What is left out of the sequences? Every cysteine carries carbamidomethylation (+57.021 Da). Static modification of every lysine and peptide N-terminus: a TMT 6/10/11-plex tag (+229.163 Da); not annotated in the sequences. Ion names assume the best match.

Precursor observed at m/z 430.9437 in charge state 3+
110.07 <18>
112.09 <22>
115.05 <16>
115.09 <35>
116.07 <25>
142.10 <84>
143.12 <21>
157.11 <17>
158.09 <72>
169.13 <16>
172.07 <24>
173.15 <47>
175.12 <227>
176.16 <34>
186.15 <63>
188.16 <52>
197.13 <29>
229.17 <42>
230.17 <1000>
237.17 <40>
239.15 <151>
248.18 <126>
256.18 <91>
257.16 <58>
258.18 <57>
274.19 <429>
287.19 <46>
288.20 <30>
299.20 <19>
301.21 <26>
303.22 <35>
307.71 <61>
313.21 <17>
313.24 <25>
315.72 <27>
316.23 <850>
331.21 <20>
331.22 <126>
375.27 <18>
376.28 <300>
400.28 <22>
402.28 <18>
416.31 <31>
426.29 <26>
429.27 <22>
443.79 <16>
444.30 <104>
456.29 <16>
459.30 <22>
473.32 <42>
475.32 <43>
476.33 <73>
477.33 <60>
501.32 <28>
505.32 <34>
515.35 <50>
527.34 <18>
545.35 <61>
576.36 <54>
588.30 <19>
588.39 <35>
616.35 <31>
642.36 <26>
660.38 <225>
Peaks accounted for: y1 +K 376.28, y3(2+) +VR 316.23, b1 +T 331.22, b2 +L 444.30, b3 +T 545.35, b4 +D 660.38, y2-NH3 515.35, y2-NH3(2+) 258.18, y3-NH3(2+) 307.71, b2-H2O 426.29, b3-H2O 527.34, b4-H2O 642.36, a1 303.22, a2 416.31, imm R-NH3 112.09, intact tag 230.17
Assignment: TLTDVRK
Match confidence: probable, 90%
Modifications: only the fixed ones
Backbone bonds with an ion: 5 of 6
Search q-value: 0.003
Observed mass: 1289.809 Da
Stretches of unproven order: V5-R6

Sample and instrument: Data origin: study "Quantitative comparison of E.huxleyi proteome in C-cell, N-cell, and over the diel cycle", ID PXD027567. The sample originates from Emiliania huxleyi. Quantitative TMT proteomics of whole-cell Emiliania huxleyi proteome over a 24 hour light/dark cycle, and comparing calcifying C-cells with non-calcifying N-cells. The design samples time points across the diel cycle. Proteolysis: trypsin. Precursors were fragmented using HCD; instrument: Q Exactive HF.